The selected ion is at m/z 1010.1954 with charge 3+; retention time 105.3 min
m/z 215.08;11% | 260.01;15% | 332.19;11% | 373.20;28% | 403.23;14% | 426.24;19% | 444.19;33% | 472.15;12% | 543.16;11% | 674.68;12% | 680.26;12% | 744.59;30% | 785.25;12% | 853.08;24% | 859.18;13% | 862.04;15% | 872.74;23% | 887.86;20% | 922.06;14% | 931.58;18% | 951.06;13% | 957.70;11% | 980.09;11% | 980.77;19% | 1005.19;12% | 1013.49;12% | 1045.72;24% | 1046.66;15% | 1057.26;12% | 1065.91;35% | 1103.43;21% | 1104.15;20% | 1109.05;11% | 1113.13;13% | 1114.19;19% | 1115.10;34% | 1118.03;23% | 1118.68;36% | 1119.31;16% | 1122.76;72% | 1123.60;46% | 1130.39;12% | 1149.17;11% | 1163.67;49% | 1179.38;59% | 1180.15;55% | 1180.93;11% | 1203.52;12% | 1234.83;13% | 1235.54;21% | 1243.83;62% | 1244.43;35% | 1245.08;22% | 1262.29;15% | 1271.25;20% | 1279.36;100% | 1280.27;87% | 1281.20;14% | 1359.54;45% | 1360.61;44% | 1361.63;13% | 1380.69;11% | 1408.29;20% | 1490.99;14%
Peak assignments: 332.19 -> y3 +NAK, 403.23 -> y4 +A, 1359.54 -> y12, 680.26 -> y12++, 744.59 -> y13++ +K, 980.09 -> y17++, 1065.91 -> y19++ +NG, 1122.76 -> y20++ +N, 1179.38 -> y21++ +L, 1243.83 -> y22++ +E, 1279.36 -> y23++ +A, 215.08 -> b2 +VD, 472.15 -> b5 +SGL, 543.16 -> b6 +A, 785.25 -> b8 +EL, 1013.49 -> b10 +NN, 957.70 -> b18++, 1234.83 -> y22-H2O++, 1360.61 -> y12 isotope
Sequence: VDSGLAELNNGVQLMKPFELDELLANAK 0.99
Monoisotopic mass: 3027.5587 Da; Cleavages seen: 13 of 27; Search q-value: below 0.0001

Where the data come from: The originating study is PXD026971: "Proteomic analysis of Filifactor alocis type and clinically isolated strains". The origin of the sample is Filifactor alocis. Conditions of this sample: material: cells; medium: fastidious anaerobe agar; time: 3 days; extract: tryptic digest (PreOmics iST). Protease used: trypsin. The measurements used Orbitrap Fusion as the mass spectrometer and HCD for fragmentation. Fragment tolerance: 0.5 m/z.